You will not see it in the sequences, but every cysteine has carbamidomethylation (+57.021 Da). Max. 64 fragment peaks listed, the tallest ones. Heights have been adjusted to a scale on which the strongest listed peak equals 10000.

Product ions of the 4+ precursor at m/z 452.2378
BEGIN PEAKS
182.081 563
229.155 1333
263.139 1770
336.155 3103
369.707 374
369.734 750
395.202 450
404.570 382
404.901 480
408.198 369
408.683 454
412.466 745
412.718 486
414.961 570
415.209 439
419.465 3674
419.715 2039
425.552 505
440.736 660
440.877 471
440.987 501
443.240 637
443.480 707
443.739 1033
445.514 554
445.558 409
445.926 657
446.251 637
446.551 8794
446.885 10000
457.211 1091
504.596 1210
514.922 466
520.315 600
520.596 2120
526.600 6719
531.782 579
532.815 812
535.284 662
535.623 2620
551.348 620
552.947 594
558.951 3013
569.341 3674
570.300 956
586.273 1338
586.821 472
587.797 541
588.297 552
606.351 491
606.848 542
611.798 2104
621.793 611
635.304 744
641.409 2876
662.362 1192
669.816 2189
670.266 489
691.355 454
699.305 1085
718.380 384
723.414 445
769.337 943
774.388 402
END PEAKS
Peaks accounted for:
229.155  y2 +PL
520.315  y4 +KY
535.623  y15^3
526.600  b15^3
558.951  b16^3 +P
412.718  b8-H2O^2
635.304  b13-NH3^2
Proposed sequence: SNTPRTKGGLGGCKYPL (high)
Modifications: only the fixed ones
Monoisotopic mass: 1804.9254 Da
Share of listed intensity explained: 18%
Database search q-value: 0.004
From protein: Peroxiredoxin (CHLRE_02g114600v5, A8I2V3)
Taxon: Chlamydomonas reinhardtii
Measured neutral mass: 1804.922 Da

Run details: Material from Chlamydomonas reinhardtii was analysed. The peptides result from digestion with chymotrypsin. Note that the data were acquired on Orbitrap Fusion Lumos with CID fragmentation.